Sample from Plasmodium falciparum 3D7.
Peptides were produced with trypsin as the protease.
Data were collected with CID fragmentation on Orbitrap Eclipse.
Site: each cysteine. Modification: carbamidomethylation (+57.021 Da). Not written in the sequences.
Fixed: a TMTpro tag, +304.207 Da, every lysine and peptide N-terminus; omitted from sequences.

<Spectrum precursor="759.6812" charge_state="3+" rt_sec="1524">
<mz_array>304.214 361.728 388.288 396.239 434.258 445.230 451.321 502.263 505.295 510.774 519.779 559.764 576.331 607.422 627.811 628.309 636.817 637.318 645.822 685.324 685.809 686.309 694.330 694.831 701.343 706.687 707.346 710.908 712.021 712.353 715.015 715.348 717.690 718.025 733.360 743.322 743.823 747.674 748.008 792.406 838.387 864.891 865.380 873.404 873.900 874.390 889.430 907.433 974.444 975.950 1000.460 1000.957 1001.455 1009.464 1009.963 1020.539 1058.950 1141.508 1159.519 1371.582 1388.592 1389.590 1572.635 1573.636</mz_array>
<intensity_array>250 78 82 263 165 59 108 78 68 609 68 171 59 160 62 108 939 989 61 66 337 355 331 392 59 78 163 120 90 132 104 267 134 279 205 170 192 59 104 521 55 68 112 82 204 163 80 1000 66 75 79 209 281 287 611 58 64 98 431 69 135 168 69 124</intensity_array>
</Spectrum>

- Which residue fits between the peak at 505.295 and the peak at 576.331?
  That is a gap of 71.036, so it matches alanine (A) (residue mass 71.037).

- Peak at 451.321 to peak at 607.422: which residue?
  The observed gap, 156.101, agrees with the residue mass of arginine (R), 156.101.

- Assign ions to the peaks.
  451.321 -> y1; 607.422 -> y2; 304.214 -> y2++; 361.728 -> y3++; 445.230 -> y4++; 559.764 -> y6++; 685.809 -> y8++; 743.322 -> y9++; 434.258 -> b1; 505.295 -> b2; 576.331 -> b3; 792.406 -> b5; 907.433 -> b6; 1159.519 -> b8; 1388.592 -> b10; 396.239 -> y4-H3PO4++; 1020.539 -> y6-H3PO4; 510.774 -> y6-H3PO4++; 636.817 -> y8-H3PO4++; 694.330 -> y9-H3PO4++; 873.404 -> y13-H3PO4++; 1141.508 -> b8-H2O; 1572.635 -> b12-H3PO4; 637.318 -> y8-H3PO4++ M+1; 686.309 -> y8++ M+1; 694.831 -> y9-H3PO4++ M+1; 743.823 -> y9++ M+1; 1389.590 -> b10 M+1; 1573.636 -> b12-H3PO4 M+1

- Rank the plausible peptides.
  EAATDDHDNDS[Phospho]DRK
Probability: 99%
Not ruled out: none in contention

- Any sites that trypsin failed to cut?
  1, on the C-terminal side of R13.

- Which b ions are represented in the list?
  b1, b2, b3, b5, b6, b8 and b10.

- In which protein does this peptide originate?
  THUMP domain-containing protein (PF3D7_1249100, Q8I4U3), residues 74 to 87.